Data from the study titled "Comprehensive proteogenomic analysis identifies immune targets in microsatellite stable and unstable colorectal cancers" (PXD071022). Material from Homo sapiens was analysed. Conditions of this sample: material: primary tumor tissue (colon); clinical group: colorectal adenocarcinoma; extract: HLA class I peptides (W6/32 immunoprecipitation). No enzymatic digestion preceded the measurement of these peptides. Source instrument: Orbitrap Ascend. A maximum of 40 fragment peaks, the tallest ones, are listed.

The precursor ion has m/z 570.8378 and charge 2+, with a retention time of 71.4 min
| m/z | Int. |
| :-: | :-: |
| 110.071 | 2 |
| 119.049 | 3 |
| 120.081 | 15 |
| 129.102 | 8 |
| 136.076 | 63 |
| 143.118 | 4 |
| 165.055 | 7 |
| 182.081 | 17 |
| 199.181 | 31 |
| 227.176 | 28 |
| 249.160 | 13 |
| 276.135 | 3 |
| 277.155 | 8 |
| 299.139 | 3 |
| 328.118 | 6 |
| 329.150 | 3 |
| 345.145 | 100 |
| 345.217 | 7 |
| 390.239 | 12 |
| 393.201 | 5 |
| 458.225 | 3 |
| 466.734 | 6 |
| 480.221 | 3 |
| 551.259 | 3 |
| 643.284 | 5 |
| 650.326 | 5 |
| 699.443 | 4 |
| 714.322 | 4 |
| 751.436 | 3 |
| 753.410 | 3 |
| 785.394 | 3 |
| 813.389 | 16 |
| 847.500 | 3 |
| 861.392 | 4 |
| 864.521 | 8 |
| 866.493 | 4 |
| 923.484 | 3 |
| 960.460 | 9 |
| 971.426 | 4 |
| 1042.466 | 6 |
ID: LYLKEVTKF, about even; LYLSLKEFK, about even
More than one peptide fits the precursor and some of the fragments.
Ion assignments, taking the likeliest candidate: immonium Y = 136.076; immonium F = 120.081; a2 = 249.160; b3 = 390.239; y7 = 864.521; b2 = 277.155; y6 = 751.436; b7 = 847.500
Likely also present: VADVHQYFY, 2+, precursor 571.27. Ions: y1 = 182.081; y2 = 329.150; b6 = 650.326; b7 = 813.389; b8 = 960.460; y7 = 971.426; y8 = 1042.466